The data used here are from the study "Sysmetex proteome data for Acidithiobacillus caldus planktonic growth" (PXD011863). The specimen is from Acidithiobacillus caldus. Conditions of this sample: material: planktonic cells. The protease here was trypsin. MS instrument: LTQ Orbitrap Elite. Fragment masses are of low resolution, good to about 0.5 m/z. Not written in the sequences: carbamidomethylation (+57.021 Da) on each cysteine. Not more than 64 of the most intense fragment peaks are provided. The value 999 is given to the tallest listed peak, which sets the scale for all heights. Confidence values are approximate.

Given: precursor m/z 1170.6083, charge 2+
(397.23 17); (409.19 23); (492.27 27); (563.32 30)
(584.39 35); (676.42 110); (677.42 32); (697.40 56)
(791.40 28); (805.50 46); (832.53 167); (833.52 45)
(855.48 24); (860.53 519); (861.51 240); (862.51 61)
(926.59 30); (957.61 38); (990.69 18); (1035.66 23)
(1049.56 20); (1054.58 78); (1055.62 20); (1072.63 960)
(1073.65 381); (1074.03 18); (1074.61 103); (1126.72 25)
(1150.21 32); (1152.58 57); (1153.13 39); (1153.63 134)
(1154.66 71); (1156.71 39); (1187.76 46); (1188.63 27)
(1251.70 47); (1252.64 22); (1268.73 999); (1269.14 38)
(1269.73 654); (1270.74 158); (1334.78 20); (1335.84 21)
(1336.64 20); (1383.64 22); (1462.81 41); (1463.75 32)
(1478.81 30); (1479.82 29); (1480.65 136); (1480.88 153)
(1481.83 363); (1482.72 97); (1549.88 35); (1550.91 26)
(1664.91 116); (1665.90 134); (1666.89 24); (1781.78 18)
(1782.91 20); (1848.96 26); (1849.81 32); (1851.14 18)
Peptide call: RQGLELYPPVDPLADLASEEK (99%)
PTMs: none
Calculated monoisotopic mass: 2339.2009 Da
Precursor error: +0.5 ppm
Precursor neutral mass: 2339.202 Da
Fragment assignments:
m/z 492.27: y4
m/z 563.32: y5
m/z 676.42: y6
m/z 791.40: y7
m/z 862.51: y8
m/z 1072.63: y10
m/z 1187.76: y11
m/z 1383.64: y13
m/z 1480.88: y14
m/z 584.39: b5
m/z 697.40: b6
m/z 860.53: b7
m/z 957.61: b8
m/z 1153.63: b10
m/z 1268.73: b11
m/z 1478.81: b13
m/z 1549.88: b14
m/z 1664.91: b15
m/z 1848.96: b17
m/z 1462.81: y14-H2O
m/z 1251.70: b11-NH3
m/z 832.53: a7
m/z 677.42: y6 isotope
m/z 861.51: b7 isotope
m/z 1073.65: y10 isotope
m/z 1154.66: b10 isotope
m/z 1188.63: y11 isotope
m/z 1252.64: b11-NH3 isotope
m/z 1479.82: b13 isotope
m/z 1550.91: b14 isotope
m/z 1665.90: b15 isotope
m/z 1849.81: b17 isotope